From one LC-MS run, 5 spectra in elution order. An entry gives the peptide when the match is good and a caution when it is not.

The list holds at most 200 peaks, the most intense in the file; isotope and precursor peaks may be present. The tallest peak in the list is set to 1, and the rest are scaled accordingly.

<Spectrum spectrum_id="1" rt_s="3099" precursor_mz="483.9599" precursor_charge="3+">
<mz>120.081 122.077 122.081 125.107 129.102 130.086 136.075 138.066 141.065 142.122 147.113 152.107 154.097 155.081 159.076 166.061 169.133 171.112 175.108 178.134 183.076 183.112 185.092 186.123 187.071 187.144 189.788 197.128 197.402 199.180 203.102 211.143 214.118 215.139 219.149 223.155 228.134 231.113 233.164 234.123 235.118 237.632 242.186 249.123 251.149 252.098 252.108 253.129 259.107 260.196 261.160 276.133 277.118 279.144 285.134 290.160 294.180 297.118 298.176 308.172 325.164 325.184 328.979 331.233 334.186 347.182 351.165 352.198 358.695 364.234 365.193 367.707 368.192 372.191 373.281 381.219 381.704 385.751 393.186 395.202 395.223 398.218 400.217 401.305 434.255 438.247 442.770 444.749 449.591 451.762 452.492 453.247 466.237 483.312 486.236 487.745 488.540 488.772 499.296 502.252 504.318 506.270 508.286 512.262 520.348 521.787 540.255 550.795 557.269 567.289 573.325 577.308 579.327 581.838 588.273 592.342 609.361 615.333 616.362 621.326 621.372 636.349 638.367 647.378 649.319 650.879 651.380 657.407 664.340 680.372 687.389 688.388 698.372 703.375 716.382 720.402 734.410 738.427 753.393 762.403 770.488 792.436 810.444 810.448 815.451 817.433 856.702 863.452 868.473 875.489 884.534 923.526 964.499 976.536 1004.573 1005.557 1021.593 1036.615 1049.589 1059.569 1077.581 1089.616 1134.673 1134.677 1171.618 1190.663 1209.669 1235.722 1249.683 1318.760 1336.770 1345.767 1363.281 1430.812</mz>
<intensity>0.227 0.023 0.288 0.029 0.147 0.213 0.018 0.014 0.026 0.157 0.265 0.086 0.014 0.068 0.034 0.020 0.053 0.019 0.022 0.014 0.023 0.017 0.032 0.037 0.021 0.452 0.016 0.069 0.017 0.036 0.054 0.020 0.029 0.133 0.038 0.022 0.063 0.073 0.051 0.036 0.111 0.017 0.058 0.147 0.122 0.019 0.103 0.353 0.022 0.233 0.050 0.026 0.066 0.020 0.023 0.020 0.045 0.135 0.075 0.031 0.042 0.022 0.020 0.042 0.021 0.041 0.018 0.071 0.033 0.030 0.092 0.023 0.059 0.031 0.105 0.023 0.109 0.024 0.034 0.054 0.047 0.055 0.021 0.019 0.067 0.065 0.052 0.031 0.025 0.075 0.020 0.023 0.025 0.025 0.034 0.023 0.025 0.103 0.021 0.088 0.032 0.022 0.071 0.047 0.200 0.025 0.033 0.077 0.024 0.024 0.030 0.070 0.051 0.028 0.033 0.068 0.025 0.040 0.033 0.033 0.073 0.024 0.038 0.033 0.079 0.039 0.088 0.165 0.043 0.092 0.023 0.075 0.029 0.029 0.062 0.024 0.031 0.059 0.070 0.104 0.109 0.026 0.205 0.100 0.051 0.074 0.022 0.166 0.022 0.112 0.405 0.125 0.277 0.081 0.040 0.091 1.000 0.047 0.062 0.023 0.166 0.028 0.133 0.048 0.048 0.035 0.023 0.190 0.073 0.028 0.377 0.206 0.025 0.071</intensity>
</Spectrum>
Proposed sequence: LTTIHNLHFLLK (prob. 0.90)
Assigned peaks: 120.081: F immonium, 129.102: y(1)-H2O, 130.086: y(1)-NH3, 147.113: y(1), 175.108: internal TT-CO, 185.092: internal TT-H2O, 187.144: y(3)++, 197.128: b(2)-H2O, 203.102: internal TT, 215.139: b(2), 223.155: internal IH-CO, 228.134: internal NL, 233.164: internal FL-CO, 242.186: y(2)-H2O, 251.149: internal IH, 252.108: internal HN, 260.196: y(2), 261.160: internal FL, 285.134: internal HF, 298.176: b(3)-H2O, 334.186: internal TIH-H2O, 352.198: internal TIH, 365.193: internal IHN, 373.281: y(3), 385.751: y(6)++, 398.218: internal LHF, 434.255: y(7)-NH3++, 442.770: y(7)++, 453.247: internal TTIH, 466.237: internal TIHN, 502.252: internal HNLH, 512.262: internal NLHF, 520.348: y(4), 609.361: y(10)-H2O++, 657.407: y(5), 680.372: b(6), 770.488: y(6), 884.534: y(7), 1004.573: y(8)-NH3, 1021.593: y(8), 1049.589: a(9), 1059.569: b(9)-H2O, 1077.581: b(9), 1134.677: y(9), 1190.663: b(10), 1235.722: y(10), 1318.760: y(11)-H2O, 1336.770: y(11)

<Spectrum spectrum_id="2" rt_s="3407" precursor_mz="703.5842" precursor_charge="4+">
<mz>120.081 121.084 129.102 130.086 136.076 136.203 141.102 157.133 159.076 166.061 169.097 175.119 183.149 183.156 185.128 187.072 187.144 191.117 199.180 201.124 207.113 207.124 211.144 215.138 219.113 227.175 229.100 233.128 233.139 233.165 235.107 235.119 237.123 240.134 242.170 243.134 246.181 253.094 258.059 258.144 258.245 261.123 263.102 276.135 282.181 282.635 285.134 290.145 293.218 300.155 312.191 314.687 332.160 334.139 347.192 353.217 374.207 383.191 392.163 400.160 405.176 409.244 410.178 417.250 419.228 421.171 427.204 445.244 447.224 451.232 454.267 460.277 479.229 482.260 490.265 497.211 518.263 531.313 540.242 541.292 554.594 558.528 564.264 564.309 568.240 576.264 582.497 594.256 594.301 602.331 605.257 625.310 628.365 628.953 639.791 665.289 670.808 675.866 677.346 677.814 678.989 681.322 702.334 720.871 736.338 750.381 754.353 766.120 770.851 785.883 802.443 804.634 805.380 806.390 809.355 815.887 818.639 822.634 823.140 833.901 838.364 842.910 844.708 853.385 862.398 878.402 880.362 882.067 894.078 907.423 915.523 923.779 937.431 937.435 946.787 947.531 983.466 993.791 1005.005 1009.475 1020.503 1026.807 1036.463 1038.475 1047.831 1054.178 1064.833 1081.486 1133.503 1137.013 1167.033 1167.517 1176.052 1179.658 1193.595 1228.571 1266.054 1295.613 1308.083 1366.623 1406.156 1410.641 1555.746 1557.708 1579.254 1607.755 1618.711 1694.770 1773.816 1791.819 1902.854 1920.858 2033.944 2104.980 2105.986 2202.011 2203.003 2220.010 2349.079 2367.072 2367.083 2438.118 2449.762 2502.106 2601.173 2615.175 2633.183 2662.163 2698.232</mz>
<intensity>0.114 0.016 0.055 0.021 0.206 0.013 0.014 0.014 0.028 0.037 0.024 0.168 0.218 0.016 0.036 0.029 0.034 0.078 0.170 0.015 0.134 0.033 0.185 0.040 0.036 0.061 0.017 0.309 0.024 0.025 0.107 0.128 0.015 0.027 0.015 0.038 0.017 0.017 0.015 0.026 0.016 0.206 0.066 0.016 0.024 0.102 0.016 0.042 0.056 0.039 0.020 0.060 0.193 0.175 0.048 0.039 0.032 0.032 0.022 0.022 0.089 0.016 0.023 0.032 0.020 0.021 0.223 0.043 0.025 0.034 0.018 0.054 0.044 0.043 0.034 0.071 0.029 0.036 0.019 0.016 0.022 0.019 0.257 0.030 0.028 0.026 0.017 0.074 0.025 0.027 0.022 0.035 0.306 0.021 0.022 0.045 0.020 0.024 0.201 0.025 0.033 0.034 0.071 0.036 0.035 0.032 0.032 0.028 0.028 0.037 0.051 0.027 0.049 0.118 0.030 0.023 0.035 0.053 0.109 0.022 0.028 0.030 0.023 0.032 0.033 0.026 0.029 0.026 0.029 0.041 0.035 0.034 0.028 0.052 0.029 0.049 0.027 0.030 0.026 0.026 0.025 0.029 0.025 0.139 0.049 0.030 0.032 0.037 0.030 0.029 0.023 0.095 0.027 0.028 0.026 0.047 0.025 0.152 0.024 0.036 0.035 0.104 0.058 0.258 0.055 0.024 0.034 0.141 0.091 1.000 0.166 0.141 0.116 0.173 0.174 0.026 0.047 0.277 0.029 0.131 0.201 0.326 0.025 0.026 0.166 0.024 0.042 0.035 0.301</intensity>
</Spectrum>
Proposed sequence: LPYAFDALEPHFDKETMEIHHDR (prob. 0.99)
Assigned peaks: 120.081: F immonium, 121.084: F immonium isotope, 136.076: Y immonium, 157.133: internal AL-CO, 159.076: internal DA-CO, 175.119: y(1), 183.149: a(2), 185.128: internal AL, 187.072: internal DA, 191.117: internal AF-CO, 207.113: internal YA-CO, 207.124: internal PH-CO, 211.144: b(2), 215.138: internal LE-CO, 219.113: internal AF, 233.128: internal PY-CO, 235.107: internal YA, 235.119: internal PH, 240.134: internal KE-H2O, 243.134: internal LE, 253.094: internal HD, 258.144: internal KE, 261.123: internal PY, 263.102: internal FD, 282.635: y(4)++, 285.134: internal HF, 290.145: y(2), 300.155: internal DAL, 332.160: internal PYA, 334.139: internal AFD, 374.207: b(3), 400.160: internal HFD, 405.176: internal AFDA, 410.178: y(3)-NH3, 417.250: a(4), 427.204: y(3), 445.244: b(4), 447.224: internal FDAL, 479.229: internal PYAF, 497.211: internal PHFD, 564.264: y(4), 594.256: internal PYAFD, 625.310: internal PHFDK, 639.791: y(10)-NH3++, 665.289: internal PYAFDA, 677.346: y(5), 754.353: internal PHFDKE, 770.851: y(12)-NH3++, 806.390: y(6), 937.435: y(7), 1020.503: b(9), 1038.475: y(8), 1167.517: y(9), 1295.613: y(10), 1406.156: p++, 1410.641: y(11), 1557.708: y(12), 1694.770: y(13), 1791.819: y(14), 1902.854: y(15)-H2O, 1920.858: y(15), 2033.944: y(16), 2104.980: y(17), 2105.986: y(17) isotope, 2202.011: y(18)-H2O, 2203.003: y(18)-H2O isotope, 2220.010: y(18), 2349.079: y(19)-H2O, 2367.083: y(19), 2438.118: y(20), 2601.173: y(21), 2698.232: y(22)

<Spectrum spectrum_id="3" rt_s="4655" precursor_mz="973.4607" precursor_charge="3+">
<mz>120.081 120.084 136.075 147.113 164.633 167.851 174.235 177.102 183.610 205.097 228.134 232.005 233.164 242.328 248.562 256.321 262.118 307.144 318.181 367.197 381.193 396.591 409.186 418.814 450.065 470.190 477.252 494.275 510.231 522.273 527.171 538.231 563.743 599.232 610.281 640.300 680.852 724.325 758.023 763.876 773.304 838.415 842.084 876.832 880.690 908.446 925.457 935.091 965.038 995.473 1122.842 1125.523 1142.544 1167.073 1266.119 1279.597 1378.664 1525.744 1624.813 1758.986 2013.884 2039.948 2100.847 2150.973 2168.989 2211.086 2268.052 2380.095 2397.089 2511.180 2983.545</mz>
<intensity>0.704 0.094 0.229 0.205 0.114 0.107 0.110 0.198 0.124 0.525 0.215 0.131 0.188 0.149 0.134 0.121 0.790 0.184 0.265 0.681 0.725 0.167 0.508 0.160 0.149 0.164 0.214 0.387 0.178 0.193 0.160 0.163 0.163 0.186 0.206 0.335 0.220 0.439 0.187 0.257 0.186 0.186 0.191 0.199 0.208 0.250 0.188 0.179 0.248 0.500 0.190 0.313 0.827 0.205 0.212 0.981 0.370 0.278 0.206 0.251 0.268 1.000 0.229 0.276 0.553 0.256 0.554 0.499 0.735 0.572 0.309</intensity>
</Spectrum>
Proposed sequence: GFGFIEVEGENDVFVHFSAINQDGYK (prob. 0.99)
Assigned peaks: 120.081: F immonium, 136.075: Y immonium, 147.113: y(1), 177.102: a(2), 205.097: b(2), 228.134: internal IN, 262.118: b(3), 318.181: internal GFI, 367.197: y(3), 381.193: a(4), 409.186: b(4), 494.275: a(5), 522.273: b(5), 610.281: y(5), 640.300: y(11)++, 724.325: y(6), 908.446: y(8), 995.473: y(9), 1125.523: y(10)-NH3, 1142.544: y(10), 1279.597: y(11), 1378.664: y(12), 1525.744: y(13), 1624.813: y(14), 2039.948: y(18), 2150.973: y(19)-H2O, 2168.989: y(19), 2268.052: y(20), 2380.095: y(21)-NH3, 2397.089: y(21)

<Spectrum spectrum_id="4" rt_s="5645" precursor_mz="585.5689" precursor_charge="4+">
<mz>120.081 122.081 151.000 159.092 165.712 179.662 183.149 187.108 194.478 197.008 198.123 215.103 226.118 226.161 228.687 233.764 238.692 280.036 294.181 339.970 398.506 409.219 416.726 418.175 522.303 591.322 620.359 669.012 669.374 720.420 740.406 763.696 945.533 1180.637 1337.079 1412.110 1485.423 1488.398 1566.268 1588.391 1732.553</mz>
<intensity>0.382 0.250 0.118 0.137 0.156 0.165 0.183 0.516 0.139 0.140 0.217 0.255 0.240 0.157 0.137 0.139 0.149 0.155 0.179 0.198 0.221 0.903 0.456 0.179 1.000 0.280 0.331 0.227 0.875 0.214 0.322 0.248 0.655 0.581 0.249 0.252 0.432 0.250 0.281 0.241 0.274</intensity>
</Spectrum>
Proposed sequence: DVPQIIWHGLPLTEAFLFSR (prob. 0.90)
Assigned peaks: 120.081: F immonium, 159.092: W immonium, 187.108: a(2), 215.103: b(2), 409.219: y(3), 522.303: y(4), 669.374: y(5), 740.406: y(6), 1180.637: y(10)

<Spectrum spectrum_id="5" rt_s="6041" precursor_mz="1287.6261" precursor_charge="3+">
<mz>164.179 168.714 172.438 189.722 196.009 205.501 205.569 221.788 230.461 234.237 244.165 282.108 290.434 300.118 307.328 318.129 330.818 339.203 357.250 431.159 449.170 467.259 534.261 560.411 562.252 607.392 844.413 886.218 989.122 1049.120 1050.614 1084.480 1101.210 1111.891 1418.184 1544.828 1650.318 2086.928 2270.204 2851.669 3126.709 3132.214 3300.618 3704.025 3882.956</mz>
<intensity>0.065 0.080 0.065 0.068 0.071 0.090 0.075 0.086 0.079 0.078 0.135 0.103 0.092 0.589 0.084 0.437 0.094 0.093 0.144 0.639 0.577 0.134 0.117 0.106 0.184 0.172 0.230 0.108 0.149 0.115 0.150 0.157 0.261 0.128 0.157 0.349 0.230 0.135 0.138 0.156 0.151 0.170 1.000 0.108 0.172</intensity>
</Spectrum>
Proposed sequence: DTTMIPLQQTEEEEFYTFIGQFYSLNQHILPK (prob. 0.60)
Assigned peaks: 244.165: y(2), 300.118: b(3)-H2O, 318.129: b(3), 339.203: internal PLQ, 357.250: y(3), 431.159: b(4)-H2O, 449.170: b(4), 467.259: internal PLQQ, 534.261: a(5), 562.252: b(5), 607.392: y(5), 1544.828: y(13), 1650.318: y(27)++

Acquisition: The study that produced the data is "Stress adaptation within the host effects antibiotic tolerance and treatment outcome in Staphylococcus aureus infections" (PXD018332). Source organism: Staphylococcus aureus. The study asks how host-mediated stress (acidic pH, neutrophils, murine abscesses) and antibiotic treatment promote antibiotic-tolerant persisters in Staphylococcus aureus. Proteomics of insoluble protein fractions was used to link protein aggregation with dormancy and regrowth. Sample conditions: extract: insoluble protein fraction, trypsin digest. Enzyme: trypsin. Spectrometer: Q Exactive.